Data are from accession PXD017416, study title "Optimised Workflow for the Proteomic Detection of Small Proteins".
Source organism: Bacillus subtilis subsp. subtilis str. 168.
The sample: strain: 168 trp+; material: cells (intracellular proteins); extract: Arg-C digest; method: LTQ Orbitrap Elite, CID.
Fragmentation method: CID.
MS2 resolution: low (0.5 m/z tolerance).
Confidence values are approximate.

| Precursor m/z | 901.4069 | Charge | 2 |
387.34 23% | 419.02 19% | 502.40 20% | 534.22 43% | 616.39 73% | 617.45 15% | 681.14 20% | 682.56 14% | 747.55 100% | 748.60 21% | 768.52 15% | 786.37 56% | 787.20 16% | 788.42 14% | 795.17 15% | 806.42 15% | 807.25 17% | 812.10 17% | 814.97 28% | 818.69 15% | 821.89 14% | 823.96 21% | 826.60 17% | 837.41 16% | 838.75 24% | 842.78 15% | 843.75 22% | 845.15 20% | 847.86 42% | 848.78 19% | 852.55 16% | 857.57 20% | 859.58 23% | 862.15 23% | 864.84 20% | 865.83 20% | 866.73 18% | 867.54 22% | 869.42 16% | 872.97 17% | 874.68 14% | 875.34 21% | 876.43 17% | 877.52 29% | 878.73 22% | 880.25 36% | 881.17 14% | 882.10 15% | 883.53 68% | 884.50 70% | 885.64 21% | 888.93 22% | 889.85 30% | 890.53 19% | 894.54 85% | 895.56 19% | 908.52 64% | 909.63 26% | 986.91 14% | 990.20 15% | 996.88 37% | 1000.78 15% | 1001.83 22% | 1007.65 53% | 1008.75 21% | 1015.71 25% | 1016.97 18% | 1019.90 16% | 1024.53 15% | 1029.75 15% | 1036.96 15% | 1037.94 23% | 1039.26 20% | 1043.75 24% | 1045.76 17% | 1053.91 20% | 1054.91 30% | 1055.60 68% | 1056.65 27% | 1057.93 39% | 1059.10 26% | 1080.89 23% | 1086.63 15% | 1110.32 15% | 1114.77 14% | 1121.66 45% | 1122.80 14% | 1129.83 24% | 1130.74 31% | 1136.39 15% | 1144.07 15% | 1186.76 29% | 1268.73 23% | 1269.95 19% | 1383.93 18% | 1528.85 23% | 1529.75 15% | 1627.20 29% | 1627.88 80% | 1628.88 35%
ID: (ac)-MNMDFNLFMNDIVR (almost certain, 99%)
Modified residues: acetylation on the N-terminus; Chemical formula: C78H120N20O23S3; Monoisotopic mass: 1800.7997 Da; Bond coverage: 12 of 13; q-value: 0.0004; Protein: Bacilliredoxin BrxB (brxB, P54534); Species: Bacillus subtilis; Order not shown by the fragments: N2-M3
Peak identities: 747.55 (y6); 894.54 (y7); 1627.88 (b13); 616.39 (y5); 1055.60 (b8); 908.52 (b7); 1007.65 (y8); 1121.66 (y9); 534.22 (b4); 1628.88 (y13); 877.52 (y7-NH3); 1186.76 (b9); 1056.65 (b8 isotope); 909.63 (b7 isotope); 1528.85 (b12); 1268.73 (y10); 387.34 (y3); 1008.75 (y8 isotope); 748.60 (y6 isotope); 502.40 (y4); 895.56 (y7 isotope); 890.53 (b7-H2O); 1383.93 (y11); 1529.75 (b12 isotope); 617.45 (y5 isotope); 1122.80 (y9 isotope)